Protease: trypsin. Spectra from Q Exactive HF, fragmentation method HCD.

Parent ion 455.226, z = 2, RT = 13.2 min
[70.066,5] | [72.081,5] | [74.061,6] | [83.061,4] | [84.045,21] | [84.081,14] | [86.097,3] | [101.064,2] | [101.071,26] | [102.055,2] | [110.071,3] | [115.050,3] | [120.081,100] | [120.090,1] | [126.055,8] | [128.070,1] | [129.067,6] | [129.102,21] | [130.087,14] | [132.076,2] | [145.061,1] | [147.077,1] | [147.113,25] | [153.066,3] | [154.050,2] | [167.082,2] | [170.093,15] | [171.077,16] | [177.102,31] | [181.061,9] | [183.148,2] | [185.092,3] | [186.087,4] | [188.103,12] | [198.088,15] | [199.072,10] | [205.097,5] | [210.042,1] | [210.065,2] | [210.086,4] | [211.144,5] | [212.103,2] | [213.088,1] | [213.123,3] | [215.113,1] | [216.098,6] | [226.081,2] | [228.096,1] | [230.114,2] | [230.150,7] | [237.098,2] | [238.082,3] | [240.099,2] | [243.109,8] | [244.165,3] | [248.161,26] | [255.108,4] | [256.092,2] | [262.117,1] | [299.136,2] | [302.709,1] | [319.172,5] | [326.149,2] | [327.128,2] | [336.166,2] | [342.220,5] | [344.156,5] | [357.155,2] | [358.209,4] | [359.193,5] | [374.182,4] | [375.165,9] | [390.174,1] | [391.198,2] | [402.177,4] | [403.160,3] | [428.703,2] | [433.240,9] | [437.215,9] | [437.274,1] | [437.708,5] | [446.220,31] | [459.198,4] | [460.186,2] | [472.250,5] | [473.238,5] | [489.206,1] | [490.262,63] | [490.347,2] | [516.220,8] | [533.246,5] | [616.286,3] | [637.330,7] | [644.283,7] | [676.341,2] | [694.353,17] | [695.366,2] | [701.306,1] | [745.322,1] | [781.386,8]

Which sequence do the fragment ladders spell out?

The 2+ precursor at m/z 455.226 corresponds to a neutral mass of 908.437 Da.

From a start of water plus a proton (19.018), the y ions read from the C-terminal end:
y1 147.113: +128.095 = K
y2 248.161: +101.048 = T
y4 433.240: +185.079 = maybe A + N, or G + Q; order not shown
y5 490.262: +57.022 = G
y6 637.330: +147.068 = F
y7 694.353: +57.023 = G
y8 781.386: +87.033 = S
Last y ion to whole peptide (MH+): 128.06 = Q

Reading, N- to C-terminus: QSGFG(185.079 Da)TK (unresolved stretches are given as masses).

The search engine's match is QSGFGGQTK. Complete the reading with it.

GQ weighs 185.080, for the gap of 185.079.
Peptide mass: 908.435 Da (calculated).

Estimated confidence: very high
Peak assignments: 120.081 -> immonium F, 490.262 -> y5, 177.102 -> internal-GF-CO, 446.220 -> p-H2O^2, 248.161 -> y2, 101.071 -> a1, 147.113 -> y1, 84.045 -> immonium Q-NH3, 129.102 -> y1-H2O, 694.353 -> y7, 198.088 -> b2-H2O, 84.081 -> immonium K-NH3, 130.087 -> y1-NH3, 188.103 -> a2, 199.072 -> b2-NH3, 433.240 -> y4, 243.109 -> internal-GGQ, 516.220 -> b6-H2O, 781.386 -> y8, 230.150 -> y2-H2O, 644.283 -> b7-H2O, 637.330 -> y6, 216.098 -> b2, 74.061 -> immonium T, 319.172 -> y6^2, 344.156 -> internal-GGQT, 473.238 -> y5-NH3, 205.097 -> internal-GF, 359.193 -> y3-NH3, 472.250 -> y5-H2O, 358.209 -> y3-H2O, 402.177 -> b4-H2O, 459.198 -> b5-H2O, 255.108 -> b3-H2O, 186.087 -> internal-GQ, 115.050 -> internal-GG, 403.160 -> b4-NH3, 676.341 -> y7-H2O, 256.092 -> b3-NH3, 230.114 -> internal-QT, 460.186 -> b5-NH3, 391.198 -> y8^2, 212.103 -> internal-QT-H2O, 145.061 -> internal-SG, 262.117 -> internal-GFG, 745.322 -> b8-H2O